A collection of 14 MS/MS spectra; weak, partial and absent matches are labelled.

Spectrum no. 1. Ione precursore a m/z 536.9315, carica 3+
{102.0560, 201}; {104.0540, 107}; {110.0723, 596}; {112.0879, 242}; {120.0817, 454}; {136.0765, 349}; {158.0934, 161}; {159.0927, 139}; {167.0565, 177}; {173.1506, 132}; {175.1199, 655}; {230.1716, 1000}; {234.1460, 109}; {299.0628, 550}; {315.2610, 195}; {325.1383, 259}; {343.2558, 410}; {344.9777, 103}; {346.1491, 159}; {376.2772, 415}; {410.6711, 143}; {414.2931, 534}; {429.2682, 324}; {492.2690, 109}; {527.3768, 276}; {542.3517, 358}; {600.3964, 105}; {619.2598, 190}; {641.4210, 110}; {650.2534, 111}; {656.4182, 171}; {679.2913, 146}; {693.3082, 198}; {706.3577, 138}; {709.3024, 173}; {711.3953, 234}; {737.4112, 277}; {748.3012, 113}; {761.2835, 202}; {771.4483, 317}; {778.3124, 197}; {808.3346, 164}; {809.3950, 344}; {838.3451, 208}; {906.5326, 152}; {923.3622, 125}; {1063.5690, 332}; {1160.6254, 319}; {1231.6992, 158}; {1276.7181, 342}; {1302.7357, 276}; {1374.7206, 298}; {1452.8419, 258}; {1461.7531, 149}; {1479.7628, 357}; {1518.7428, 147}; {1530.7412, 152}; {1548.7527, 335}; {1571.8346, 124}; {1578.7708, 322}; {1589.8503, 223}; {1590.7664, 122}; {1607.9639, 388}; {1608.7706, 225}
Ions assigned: none
Assignment: not identified
Measured neutral mass: 1607.773 Da

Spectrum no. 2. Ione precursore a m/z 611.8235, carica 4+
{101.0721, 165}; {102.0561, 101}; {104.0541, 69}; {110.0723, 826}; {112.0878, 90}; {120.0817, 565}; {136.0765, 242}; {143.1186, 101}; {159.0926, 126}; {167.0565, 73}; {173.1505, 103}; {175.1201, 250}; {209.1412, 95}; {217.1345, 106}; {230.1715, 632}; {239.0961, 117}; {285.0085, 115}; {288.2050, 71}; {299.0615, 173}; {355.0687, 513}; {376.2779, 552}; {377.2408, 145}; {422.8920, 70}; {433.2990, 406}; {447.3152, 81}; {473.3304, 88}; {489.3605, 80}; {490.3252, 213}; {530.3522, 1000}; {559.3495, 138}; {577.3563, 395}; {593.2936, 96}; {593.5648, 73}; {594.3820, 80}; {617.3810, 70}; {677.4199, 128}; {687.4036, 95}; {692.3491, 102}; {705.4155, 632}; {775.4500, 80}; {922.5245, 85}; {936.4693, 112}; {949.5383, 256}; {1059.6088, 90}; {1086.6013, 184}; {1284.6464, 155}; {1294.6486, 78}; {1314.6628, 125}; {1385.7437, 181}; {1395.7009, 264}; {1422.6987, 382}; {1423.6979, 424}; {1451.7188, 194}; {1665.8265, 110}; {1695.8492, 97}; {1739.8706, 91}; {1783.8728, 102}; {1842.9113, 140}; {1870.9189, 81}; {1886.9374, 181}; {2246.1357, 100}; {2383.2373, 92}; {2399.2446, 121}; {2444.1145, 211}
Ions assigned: y1 = 376.2779, y2 = 433.2990, y3 = 530.3522, y4 = 617.3810, y6 = 775.4500, y7 = 922.5245, y14 = 1739.8706, b1 = 377.2408, b2 = 490.3252, b3 = 577.3563, b4 = 705.4155, b6 = 949.5383, b7 = 1086.6013, b10 = 1423.6979, b3-H2O = 559.3495, b4-H2O = 687.4036, a4 = 677.4199, a10 = 1395.7009, imm. Q = 101.0721, imm. H = 110.0723, imm. F = 120.0817, tag ion = 230.1715
Assignment: [TMT6plex]-FLSQPFHVAEVFTGSPGK[TMT6plex] + a calcium ion in place of two protons (+37.947 Da) (site open)
Est. probability: 0.90
Competing matches: nothing close
Measured neutral mass: 2443.265 Da

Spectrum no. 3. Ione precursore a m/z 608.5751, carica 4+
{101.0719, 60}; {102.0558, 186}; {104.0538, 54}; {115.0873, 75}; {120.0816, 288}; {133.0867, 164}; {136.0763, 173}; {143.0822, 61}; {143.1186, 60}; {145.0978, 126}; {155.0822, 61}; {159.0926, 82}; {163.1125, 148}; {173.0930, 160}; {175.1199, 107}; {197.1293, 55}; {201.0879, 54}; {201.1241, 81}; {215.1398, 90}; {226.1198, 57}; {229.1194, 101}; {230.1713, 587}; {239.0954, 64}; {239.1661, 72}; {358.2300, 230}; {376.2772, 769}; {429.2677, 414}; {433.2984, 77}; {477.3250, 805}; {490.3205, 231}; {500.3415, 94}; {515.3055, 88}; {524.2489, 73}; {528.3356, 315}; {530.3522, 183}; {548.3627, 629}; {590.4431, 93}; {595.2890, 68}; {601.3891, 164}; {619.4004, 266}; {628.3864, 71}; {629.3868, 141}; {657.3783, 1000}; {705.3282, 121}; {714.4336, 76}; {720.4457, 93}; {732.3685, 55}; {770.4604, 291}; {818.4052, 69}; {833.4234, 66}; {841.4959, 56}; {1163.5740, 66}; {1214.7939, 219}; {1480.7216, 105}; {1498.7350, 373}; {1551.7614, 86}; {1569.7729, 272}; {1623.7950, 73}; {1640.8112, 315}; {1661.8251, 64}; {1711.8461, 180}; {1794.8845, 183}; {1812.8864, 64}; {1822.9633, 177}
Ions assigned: y1 = 376.2772, y2 = 477.3250, y2++ = 239.1661, y3 = 548.3627, y4 = 619.4004, y5 = 720.4457, y14 = 1661.8251, b1 = 358.2300, b2 = 429.2677, b3 = 528.3356, b4 = 657.3783, b5 = 770.4604, b6 = 841.4959, b11 = 1498.7350, b12 = 1569.7729, b13 = 1640.8112, b14 = 1711.8461, b15 = 1812.8864, y3-H2O = 530.3522, y4-H2O = 601.3891, b11-H2O = 1480.7216, b12-H2O = 1551.7614, b15-H2O = 1794.8845, a3 = 500.3415, a4 = 629.3868, internal AA-CO = 115.0873, internal AA = 143.0822, internal AT-CO = 145.0978, internal AT-H2O = 155.0822, internal AT = 173.0930, internal VE-CO = 201.1241, internal VE = 229.1194, imm. Q = 101.0719, imm. E = 102.0558, imm. F = 120.0816, tag ion = 230.1713
Assignment: [TMT6plex]-QAVEIAETNFQAAATAATK[TMT6plex], carrying a potassium ion in place of a proton (+37.956 Da) at an undetermined site
Est. probability: 0.90
Competing matches: nothing close
Measured neutral mass: 2430.271 Da

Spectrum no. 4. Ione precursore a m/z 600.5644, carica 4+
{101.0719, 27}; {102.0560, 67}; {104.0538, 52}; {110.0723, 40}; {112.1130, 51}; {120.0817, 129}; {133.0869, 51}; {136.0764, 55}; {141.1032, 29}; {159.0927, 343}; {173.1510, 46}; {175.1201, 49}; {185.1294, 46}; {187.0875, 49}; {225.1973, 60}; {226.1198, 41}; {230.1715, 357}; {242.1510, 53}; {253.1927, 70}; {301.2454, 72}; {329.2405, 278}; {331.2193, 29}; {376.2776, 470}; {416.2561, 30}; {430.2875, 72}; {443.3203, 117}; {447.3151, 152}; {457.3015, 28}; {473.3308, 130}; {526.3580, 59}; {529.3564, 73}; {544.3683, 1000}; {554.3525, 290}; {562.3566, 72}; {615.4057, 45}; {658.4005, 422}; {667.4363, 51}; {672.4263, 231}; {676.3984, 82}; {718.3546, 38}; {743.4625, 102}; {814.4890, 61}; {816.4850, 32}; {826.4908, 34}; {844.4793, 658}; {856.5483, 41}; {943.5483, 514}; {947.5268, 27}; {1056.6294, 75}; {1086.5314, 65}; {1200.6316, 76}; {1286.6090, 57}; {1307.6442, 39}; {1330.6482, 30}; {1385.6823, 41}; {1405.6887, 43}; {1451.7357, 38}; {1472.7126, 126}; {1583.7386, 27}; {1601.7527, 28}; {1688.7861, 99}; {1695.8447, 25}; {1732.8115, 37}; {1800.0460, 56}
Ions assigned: y1 = 376.2776, y2 = 562.3566, y3 = 676.3984, y9 = 1330.6482, y13 = 1732.8115, b1 = 329.2405, b3 = 554.3525, b4 = 667.4363, b10 = 1307.6442, a1 = 301.2454, a3 = 526.3580, imm. Q = 101.0719, imm. E = 102.0560, imm. M = 104.0538, imm. W = 159.0927, tag ion = 230.1715
Assignment: [TMT6plex]-VPQLSESVAEATMLNWK[TMT6plex] with a calcium ion in place of two protons (+37.947 Da); the site is not settled
Est. probability: 0.90
Competing matches: nothing close
Measured neutral mass: 2398.228 Da

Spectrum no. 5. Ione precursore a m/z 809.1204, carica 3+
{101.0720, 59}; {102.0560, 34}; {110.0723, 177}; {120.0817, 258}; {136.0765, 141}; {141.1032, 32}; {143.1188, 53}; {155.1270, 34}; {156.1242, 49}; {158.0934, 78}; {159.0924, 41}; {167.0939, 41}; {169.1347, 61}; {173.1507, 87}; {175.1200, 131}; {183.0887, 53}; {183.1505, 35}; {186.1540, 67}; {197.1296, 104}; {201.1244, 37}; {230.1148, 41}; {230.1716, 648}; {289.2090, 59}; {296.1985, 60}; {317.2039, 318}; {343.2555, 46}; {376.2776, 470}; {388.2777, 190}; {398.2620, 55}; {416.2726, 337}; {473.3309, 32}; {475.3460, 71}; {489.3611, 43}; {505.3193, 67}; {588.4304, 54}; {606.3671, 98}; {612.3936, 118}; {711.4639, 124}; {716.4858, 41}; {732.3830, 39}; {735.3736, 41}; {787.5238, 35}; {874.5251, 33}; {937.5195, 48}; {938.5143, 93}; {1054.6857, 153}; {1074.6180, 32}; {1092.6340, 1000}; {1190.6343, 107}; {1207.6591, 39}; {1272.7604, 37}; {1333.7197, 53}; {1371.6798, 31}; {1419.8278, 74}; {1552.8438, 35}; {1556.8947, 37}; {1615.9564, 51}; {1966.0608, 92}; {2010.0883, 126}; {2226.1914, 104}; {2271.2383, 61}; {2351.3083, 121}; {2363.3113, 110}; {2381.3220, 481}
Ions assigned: y1 = 376.2776, y2 = 475.3460, y3 = 588.4304, y4 = 716.4858, y5 = 787.5238, y8 = 1054.6857, y9 = 1207.6591, y17 = 2010.0883, b1 = 317.2039, b2 = 416.2726, b4 = 612.3936, b5 = 711.4639, b6 = 874.5251, b11 = 1371.6798, y9-NH3 = 1190.6343, b2-H2O = 398.2620, a1 = 289.2090, a2 = 388.2777, internal VPV = 296.1985, imm. Q = 101.0720, imm. Y = 136.0765, tag ion = 230.1716
Assignment: [TMT6plex]-SVPVVYSGVTDPVAAQLVK[TMT6plex], carrying a calcium ion in place of two protons (+37.947 Da) at an undetermined site
Est. probability: 0.90
Competing matches: nothing close
Measured neutral mass: 2424.339 Da

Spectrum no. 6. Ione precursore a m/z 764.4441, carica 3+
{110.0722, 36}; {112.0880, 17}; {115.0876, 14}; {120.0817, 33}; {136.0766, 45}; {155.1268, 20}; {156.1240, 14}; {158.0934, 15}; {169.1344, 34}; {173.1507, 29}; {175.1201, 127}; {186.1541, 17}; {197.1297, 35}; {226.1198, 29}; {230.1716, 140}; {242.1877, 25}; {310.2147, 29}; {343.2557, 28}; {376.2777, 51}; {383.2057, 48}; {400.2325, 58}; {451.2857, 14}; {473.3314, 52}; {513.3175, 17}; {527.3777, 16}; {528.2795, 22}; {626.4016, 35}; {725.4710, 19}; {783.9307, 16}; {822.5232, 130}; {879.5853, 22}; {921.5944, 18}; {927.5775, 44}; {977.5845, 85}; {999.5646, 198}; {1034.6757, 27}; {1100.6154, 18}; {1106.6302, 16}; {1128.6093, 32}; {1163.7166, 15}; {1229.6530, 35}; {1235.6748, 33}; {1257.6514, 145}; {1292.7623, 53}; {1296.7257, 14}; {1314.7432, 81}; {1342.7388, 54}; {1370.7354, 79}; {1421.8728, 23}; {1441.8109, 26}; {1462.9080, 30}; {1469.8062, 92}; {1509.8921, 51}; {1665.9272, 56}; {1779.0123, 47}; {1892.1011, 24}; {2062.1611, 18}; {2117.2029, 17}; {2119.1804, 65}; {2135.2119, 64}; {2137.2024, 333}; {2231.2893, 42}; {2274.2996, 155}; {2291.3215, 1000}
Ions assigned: y1 = 175.1201, y3 = 400.2325, y4 = 513.3175, y5 = 626.4016, y6 = 725.4710, y7 = 822.5232, y8 = 921.5944, y9 = 1034.6757, y10 = 1163.7166, y11 = 1292.7623, b5 = 999.5646, b6 = 1128.6093, b7 = 1257.6514, b8 = 1370.7354, b9 = 1469.8062, b10++ = 783.9307, b11 = 1665.9272, b12 = 1779.0123, b13 = 1892.1011, b15 = 2117.2029, y1-NH3 = 158.0934, y3-NH3 = 383.2057, a6 = 1100.6154, a7 = 1229.6530, a8 = 1342.7388, a9 = 1441.8109, p = 2291.3215, internal IVP = 310.2147, imm. R-NH3 = 112.0880, imm. F = 120.0817, tag ion = 230.1716
Assignment: [TMT6plex]-AGK[TMT6plex]FDEEIVPVLIPQR plus a sodium ion in place of a proton (+21.982 Da), site not determined
Est. probability: 0.90
Competing matches: nothing close
Measured neutral mass: 2290.310 Da

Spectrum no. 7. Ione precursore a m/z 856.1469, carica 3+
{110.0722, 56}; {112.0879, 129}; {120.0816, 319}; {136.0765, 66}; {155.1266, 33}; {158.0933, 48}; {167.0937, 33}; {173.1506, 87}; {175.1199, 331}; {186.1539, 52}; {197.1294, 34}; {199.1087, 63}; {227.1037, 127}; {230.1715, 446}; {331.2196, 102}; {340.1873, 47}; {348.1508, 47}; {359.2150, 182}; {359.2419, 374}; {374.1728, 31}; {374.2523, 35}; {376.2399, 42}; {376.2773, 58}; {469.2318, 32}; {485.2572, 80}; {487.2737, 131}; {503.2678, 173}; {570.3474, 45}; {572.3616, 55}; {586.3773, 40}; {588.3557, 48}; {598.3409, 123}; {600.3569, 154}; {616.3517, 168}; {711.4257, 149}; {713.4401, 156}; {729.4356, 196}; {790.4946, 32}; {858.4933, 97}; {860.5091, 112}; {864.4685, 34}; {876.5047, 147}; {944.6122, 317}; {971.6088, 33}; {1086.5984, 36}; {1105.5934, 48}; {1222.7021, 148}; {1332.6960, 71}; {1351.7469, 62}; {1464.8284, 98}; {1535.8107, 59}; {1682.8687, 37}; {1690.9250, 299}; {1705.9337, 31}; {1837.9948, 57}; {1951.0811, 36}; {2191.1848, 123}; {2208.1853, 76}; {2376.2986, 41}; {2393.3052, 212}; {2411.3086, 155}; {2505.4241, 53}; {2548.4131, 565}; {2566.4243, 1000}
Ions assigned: none
Assignment: unidentified
Measured neutral mass: 2565.419 Da

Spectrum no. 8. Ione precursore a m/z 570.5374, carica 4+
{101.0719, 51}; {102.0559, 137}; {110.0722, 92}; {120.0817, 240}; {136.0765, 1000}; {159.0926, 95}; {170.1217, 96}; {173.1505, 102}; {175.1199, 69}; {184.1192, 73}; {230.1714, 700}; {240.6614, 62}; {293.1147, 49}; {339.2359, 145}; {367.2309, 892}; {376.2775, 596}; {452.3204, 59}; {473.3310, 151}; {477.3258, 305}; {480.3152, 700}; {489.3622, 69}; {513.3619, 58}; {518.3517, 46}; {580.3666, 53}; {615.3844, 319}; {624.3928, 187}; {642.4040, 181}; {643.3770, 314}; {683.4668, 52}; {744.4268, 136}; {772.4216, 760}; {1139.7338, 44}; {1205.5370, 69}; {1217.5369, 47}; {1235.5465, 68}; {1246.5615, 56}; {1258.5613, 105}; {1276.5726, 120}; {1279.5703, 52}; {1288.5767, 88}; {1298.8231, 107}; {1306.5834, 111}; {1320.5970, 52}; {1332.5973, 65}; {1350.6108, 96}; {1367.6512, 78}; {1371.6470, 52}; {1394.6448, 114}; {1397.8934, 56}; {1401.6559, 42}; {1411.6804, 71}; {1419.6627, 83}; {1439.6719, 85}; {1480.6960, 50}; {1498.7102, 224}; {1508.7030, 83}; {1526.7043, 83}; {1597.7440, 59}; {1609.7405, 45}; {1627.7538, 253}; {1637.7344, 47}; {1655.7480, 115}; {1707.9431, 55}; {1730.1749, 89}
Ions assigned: y1 = 376.2775, y2 = 477.3258, y3 = 624.3928, y10 = 1394.6448, b1 = 367.2309, b1++ = 184.1192, b2 = 480.3152, b2++ = 240.6614, b3 = 643.3770, b4 = 772.4216, b10 = 1439.6719, b11 = 1526.7043, b12 = 1655.7480, y9-NH3 = 1306.5834, b11-H2O = 1508.7030, b12-H2O = 1637.7344, a1 = 339.2359, a2 = 452.3204, a3 = 615.3844, a4 = 744.4268, a10 = 1411.6804, a11 = 1498.7102, a12 = 1627.7538, internal YE = 293.1147, imm. Q = 101.0719, imm. E = 102.0559, imm. H = 110.0722, imm. F = 120.0817, imm. Y = 136.0765, tag ion = 230.1714
Assignment: [TMT6plex]-HLYEIASETQSEFTK[TMT6plex] with a calcium ion in place of two protons (+37.947 Da) (unlocalised)
Est. probability: 0.90
Competing matches: nothing close
Measured neutral mass: 2278.120 Da

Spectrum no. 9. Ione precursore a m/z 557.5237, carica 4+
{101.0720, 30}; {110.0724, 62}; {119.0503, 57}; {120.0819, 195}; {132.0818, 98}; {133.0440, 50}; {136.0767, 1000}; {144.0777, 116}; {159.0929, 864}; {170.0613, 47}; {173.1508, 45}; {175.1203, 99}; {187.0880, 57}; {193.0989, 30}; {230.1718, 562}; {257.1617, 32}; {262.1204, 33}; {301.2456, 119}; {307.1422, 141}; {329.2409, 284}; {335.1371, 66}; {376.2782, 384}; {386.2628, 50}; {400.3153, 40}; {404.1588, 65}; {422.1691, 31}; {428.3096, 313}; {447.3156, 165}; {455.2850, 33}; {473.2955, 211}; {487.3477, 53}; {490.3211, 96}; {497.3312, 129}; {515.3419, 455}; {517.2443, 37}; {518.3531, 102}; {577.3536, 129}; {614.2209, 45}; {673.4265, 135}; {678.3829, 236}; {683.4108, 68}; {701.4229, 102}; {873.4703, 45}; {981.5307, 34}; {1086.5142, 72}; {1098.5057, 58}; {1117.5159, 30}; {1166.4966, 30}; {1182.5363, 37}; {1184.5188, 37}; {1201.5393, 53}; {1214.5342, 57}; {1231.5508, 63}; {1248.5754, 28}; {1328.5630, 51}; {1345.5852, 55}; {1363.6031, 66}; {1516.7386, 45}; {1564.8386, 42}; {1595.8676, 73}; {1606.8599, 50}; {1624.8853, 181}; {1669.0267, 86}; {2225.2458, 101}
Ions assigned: y1 = 376.2782, y2 = 490.3211, y3 = 577.3536, b1 = 329.2409, b2 = 428.3096, b3 = 515.3419, b4 = 701.4229, y2-NH3 = 473.2955, y7-NH3 = 1117.5159, b3-H2O = 497.3312, b4-H2O = 683.4108, a1 = 301.2456, a2 = 400.3153, a3 = 487.3477, a4 = 673.4265, internal GYSN = 422.1691, imm. Y = 136.0767, imm. W = 159.0929, tag ion = 230.1718
Assignment: [TMT6plex]-VVSWYDNEWGYSNK[TMT6plex] with a sodium ion in place of a proton (+21.982 Da); the site is not settled
Est. probability: 0.90
Competing matches: nothing close
Measured neutral mass: 2226.066 Da

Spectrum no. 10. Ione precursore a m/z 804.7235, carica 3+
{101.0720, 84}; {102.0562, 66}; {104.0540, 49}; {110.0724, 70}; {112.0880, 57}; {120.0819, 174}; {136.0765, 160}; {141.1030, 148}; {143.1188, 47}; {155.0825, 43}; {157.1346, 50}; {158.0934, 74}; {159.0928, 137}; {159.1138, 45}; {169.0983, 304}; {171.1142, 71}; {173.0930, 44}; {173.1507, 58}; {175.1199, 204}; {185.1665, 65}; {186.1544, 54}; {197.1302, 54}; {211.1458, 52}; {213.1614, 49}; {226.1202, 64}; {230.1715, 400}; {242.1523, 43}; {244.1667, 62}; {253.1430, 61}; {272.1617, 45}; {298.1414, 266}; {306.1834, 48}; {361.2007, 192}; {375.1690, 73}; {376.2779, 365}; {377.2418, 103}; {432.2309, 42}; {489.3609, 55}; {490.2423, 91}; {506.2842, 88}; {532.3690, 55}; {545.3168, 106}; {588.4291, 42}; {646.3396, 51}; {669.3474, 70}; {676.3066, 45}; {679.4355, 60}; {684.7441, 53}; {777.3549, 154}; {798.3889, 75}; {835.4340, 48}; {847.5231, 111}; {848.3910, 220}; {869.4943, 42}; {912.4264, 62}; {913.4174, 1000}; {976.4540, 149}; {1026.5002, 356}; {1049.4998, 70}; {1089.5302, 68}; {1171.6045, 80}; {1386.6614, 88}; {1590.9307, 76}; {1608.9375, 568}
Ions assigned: y1 = 175.1199, y2 = 361.2007, y3 = 490.2423, y5 = 676.3066, y6 = 777.3549, y7 = 848.3910, y8 = 976.4540, y9 = 1089.5302, y12 = 1386.6614, b1 = 377.2418, b2 = 506.2842, b3 = 669.3474, b4 = 798.3889, b5 = 913.4174, b6 = 1026.5002, y1-NH3 = 158.0934, internal PA-CO = 141.1030, internal AT-H2O = 155.0825, internal PA = 169.0983, internal AT = 173.0930, internal IP = 211.1458, internal LQ = 242.1523, internal PAE = 298.1414, imm. Q = 101.0720, imm. E = 102.0562, imm. R-NH3 = 112.0880, imm. F = 120.0819, imm. Y = 136.0765, imm. W = 159.0928, tag ion = 230.1715
Assignment: [TMT6plex]-FEYQ[Deamidated]DIPAELQATADEWR
Est. probability: 0.99
Competing matches: nothing close
Modified residues: a TMT 6/10/11-plex tag on the N-terminus and deamidation on Q4; Chemical formula: C106[13C]4H159N24[15N]O36; Measured neutral mass: 2411.149 Da

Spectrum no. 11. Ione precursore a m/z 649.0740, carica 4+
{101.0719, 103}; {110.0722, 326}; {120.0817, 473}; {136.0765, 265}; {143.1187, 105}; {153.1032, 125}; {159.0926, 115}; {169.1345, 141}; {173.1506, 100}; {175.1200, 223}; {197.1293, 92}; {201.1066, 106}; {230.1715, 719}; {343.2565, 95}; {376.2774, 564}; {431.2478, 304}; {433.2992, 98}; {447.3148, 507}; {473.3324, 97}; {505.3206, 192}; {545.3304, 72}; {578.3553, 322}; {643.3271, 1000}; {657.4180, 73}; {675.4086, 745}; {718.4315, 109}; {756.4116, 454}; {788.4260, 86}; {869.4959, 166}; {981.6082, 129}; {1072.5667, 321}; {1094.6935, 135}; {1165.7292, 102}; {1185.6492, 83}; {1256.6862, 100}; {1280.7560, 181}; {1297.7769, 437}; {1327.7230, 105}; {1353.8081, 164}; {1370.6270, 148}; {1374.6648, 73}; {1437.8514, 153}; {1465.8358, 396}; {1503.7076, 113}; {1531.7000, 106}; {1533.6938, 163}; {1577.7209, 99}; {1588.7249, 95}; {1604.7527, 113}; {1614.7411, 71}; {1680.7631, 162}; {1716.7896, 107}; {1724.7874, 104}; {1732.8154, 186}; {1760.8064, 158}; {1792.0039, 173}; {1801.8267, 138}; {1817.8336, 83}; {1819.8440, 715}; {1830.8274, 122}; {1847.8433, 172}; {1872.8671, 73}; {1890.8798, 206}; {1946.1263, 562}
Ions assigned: y1 = 376.2774, y2 = 447.3148, y3 = 578.3553, y4 = 675.4086, y13 = 1577.7209, y14 = 1724.7874, b2 = 431.2478, b4 = 643.3271, b5 = 756.4116, b6 = 869.4959, b12 = 1531.7000, b14 = 1760.8064, b15 = 1847.8433, b13-H2O = 1614.7411, b15-NH3 = 1830.8274, a12 = 1503.7076, a14 = 1732.8154, a15 = 1819.8440, imm. Q = 101.0719, imm. F = 120.0817, imm. Y = 136.0765, tag ion = 230.1715
Assignment: [TMT6plex]-SNPDIIFYGGAETQSAPMAK[TMT6plex] plus a potassium ion in place of a proton (+37.956 Da), site not determined
Est. probability: 0.90
Competing matches: nothing close
Measured neutral mass: 2592.267 Da

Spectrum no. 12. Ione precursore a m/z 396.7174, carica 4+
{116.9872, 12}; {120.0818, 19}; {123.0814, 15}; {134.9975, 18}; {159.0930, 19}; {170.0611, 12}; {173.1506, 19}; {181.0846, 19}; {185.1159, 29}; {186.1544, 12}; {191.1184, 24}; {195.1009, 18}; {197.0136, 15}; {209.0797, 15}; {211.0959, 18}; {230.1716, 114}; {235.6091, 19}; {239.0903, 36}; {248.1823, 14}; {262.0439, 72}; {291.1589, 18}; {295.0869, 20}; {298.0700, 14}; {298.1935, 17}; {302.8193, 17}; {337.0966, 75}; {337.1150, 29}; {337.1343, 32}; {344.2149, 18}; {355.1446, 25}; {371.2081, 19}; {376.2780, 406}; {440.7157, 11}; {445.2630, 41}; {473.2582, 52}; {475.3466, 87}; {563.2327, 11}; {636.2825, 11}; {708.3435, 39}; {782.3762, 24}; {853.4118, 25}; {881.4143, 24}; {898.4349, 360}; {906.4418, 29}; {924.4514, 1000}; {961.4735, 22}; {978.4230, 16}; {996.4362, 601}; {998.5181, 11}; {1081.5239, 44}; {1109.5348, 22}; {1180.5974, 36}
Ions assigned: none
Assignment: no reliable match
Measured neutral mass: 1582.840 Da

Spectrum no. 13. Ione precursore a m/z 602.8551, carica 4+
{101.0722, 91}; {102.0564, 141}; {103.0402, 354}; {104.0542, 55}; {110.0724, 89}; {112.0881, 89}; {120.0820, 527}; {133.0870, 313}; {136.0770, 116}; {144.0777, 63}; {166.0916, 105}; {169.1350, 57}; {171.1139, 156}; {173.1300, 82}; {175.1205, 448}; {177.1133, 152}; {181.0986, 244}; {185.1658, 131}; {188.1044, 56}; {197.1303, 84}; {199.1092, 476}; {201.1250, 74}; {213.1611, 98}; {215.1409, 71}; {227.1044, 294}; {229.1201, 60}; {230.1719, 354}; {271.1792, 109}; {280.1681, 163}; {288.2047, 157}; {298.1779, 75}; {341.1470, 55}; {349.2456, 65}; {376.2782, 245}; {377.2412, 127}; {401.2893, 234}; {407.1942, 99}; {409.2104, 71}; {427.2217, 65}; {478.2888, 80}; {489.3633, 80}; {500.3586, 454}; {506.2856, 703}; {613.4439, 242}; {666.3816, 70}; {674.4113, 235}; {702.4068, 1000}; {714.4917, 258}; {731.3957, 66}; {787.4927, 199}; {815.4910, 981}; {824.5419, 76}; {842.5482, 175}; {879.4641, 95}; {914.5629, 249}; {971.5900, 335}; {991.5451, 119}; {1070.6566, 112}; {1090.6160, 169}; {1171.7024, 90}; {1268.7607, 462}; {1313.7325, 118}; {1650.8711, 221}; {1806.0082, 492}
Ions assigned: y1 = 175.1205, y2 = 288.2047, y3 = 401.2893, y4 = 500.3586, y5 = 613.4439, y6 = 714.4917, y7 = 842.5482, y8 = 971.5900, y9 = 1070.6566, y10 = 1171.7024, y11 = 1268.7607, b1 = 377.2412, b2 = 506.2856, b4 = 702.4068, b5 = 815.4910, b6 = 914.5629, y2-NH3 = 271.1792, y7-H2O = 824.5419, a1 = 349.2456, a2 = 478.2888, a4 = 674.4113, a5 = 787.4927, internal PV-CO = 169.1350, internal PT-CO = 171.1139, internal TV-CO = 173.1300, internal PT-H2O = 181.0986, internal VL-CO = 185.1658, internal PV = 197.1303, internal PT = 199.1092, internal TV = 201.1250, internal VL = 213.1611, internal TI = 215.1409, internal Q[Deamidated]P = 227.1044, internal VE = 229.1201, internal PTV-H2O = 280.1681, internal PTV = 298.1779, internal EPTV = 427.2217, imm. Q = 101.0722, imm. E = 102.0564, imm. R-NH3 = 112.0881, imm. F = 120.0820, tag ion = 230.1719
Assignment: [TMT6plex]-FQ[Deamidated]PVLVPEPTVEQTIVILR
Est. probability: 0.99
Competing matches: nothing close
Modified residues: a TMT 6/10/11-plex tag on the N-terminus and deamidation on Q2; Chemical formula: C110[13C]4H187N24[15N]O31; Measured neutral mass: 2407.391 Da

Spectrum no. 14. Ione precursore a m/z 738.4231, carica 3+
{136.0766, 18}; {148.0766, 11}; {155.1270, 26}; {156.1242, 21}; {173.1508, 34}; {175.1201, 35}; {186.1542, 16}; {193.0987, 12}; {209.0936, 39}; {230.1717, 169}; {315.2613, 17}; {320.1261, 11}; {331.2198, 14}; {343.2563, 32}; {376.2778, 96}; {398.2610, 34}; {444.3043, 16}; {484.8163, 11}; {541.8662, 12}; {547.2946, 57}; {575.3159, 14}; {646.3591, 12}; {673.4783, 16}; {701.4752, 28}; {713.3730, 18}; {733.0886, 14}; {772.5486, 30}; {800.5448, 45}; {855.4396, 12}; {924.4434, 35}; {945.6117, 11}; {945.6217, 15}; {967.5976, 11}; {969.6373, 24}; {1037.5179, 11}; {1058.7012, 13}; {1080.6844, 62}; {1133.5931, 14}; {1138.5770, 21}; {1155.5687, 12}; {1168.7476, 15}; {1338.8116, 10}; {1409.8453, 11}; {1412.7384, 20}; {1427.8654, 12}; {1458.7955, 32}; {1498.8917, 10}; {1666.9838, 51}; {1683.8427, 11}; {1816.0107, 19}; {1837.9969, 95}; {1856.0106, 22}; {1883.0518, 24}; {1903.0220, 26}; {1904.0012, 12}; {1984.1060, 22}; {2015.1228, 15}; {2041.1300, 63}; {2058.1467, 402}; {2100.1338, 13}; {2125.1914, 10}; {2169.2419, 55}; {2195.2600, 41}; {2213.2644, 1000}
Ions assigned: y1 = 376.2778, y4 = 967.5976, y5 = 1080.6844, y8 = 1409.8453, y11 = 1666.9838, y13 = 1883.0518, b1 = 331.2198, b3 = 547.2946, b4 = 646.3591, b9 = 1133.5931, b13 = 1837.9969, p = 2213.2644, tag ion = 230.1717
Assignment: [TMT6plex]-TTDVTGSIELPK[TMT6plex]DK[TMT6plex], carrying a sodium ion in place of a proton (+21.982 Da) at an undetermined site
Est. probability: 0.40
Competing matches: nothing close
Measured neutral mass: 2212.247 Da

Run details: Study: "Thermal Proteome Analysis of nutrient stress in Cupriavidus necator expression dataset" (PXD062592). Organism: Cupriavidus necator H16. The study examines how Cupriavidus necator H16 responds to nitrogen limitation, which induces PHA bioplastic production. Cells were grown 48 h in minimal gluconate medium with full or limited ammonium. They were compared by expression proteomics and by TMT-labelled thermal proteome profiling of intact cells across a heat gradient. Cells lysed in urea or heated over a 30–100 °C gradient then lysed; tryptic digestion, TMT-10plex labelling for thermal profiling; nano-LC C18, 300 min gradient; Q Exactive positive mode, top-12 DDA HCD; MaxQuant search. enzyme=trypsin. Mass spectrometer used: Q Exactive. The software merged each recognised isotope cluster into one peak at charge 1.